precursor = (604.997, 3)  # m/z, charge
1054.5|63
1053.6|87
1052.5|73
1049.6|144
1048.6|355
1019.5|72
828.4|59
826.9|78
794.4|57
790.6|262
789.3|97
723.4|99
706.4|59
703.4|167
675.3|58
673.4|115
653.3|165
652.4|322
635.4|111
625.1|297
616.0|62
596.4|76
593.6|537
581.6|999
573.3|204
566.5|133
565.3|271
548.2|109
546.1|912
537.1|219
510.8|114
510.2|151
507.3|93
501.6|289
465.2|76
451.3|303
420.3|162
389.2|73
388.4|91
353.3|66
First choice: [TMTpro]-C[Carbamidomethyl]PLNTEAASNK[TMTpro] (0.99)
Modifications: a TMTpro tag on the N-terminus, carbamidomethylation on C1 and a TMTpro tag on K11 | Cleavages seen: 7 of 10 | Source protein: AP-1 complex subunit beta-1 (Ap1b1, O35643) | Protein's organism: Mus musculus | Observed mass: 1811.969 Da | Specificity: one end was not made by the enzyme
Fragment ions: {"451.3": "y_1", "465.2": "b_1", "510.2": "b_6++", "546.1": "b_7++", "565.3": "y_2", "566.5": "y_2 isotope", "581.6": "b_8++", "616.0": "b_9-H2O++", "625.1": "b_9++", "635.4": "y_3-NH3", "652.4": "y_3", "653.3": "y_3 isotope", "706.4": "y_4-NH3", "723.4": "y_4", "789.3": "b_4", "794.4": "y_5", "1019.5": "b_6"}

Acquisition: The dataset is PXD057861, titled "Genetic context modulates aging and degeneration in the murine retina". This one is from Mus musculus. Recorded for this sample: material: retina; mixed conditions: nine mouse strains at 4, 12 and 18 months, both sexes, plus pooled carrier channel. The enzyme used for digestion was trypsin. Instrument = Orbitrap Eclipse; fragmentation = CID. Fragment tolerance: 0.5 m/z.